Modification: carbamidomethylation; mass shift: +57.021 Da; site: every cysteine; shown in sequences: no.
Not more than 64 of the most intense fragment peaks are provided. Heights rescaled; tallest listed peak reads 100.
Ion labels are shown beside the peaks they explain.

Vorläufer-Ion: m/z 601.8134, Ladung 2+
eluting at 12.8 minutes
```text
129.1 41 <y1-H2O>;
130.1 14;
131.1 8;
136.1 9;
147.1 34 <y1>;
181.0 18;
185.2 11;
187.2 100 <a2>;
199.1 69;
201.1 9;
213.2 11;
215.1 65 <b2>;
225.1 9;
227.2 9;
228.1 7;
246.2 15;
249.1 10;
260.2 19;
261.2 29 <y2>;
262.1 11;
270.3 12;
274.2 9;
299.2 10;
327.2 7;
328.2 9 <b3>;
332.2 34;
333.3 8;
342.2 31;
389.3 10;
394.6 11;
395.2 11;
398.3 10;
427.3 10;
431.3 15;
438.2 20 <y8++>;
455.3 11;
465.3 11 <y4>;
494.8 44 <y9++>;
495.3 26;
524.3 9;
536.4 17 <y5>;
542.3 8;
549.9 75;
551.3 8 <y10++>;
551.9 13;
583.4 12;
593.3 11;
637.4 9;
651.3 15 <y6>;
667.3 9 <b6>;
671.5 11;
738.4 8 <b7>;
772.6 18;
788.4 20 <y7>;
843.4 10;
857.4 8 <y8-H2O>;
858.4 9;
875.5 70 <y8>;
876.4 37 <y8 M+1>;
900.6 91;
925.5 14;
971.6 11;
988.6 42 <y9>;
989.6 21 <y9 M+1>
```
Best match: TLISHDAFGNK (99%)
Modified residues: none; Theoretical neutral mass: 1201.6091 Da; Explained intensity: 45%; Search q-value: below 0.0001; Source protein: Uncharacterized protein (Nmar_0836, A9A5M1); Location: 160-170; Taxon: Nitrosopumilus maritimus; Residues whose order the peaks leave open: F8-G9

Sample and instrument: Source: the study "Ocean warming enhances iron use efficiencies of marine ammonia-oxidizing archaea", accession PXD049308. Organism(s): Nitrosopumilus maritimus SCM1. The peptides result from digestion with trypsin. MS used: Orbitrap Fusion. Expect fragment mass errors of up to 0.5 m/z.